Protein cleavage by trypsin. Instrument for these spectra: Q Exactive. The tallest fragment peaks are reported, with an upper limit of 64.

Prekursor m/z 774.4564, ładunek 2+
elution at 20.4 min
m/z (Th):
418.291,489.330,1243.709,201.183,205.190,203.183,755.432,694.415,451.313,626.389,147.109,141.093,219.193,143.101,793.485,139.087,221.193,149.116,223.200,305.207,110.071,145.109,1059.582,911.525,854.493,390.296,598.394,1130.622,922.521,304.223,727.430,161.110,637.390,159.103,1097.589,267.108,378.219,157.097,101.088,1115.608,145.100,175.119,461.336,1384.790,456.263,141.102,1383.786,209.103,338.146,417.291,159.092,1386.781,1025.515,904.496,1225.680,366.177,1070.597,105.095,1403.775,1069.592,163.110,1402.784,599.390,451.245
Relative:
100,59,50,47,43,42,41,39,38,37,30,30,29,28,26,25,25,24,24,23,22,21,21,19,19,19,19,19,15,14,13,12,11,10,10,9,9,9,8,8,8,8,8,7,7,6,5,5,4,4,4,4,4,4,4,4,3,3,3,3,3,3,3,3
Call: [+304.2054]-LAHEVGWK[+304.2054]
Estimated probability: 99%
Alternatives: -
Molecular formula: C58[13C]14H114N18[15N]2O17; Explained intensity: 50%; Backbone bonds with an ion: 7 of 7; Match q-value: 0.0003; Observed mass: 1546.898 Da
Annotation: Imm-H 110.071; int VG 157.097; Imm-W 159.092; int AH 209.103; int HE 267.108; int AHE 338.146; int HEV 366.177; b4 2+ 378.219; a1 390.296; b1 418.291; y1 451.313; b6 2+ 456.263; a2 461.336; b2 489.330; a3 598.394; b3 626.389; y2 637.390; y3 694.415; b4 755.432; y4 793.485; b5 854.493; y5-H2O 904.496; b6 911.525; y5 922.521; y6 1059.582; b7 1097.589; y7 1130.622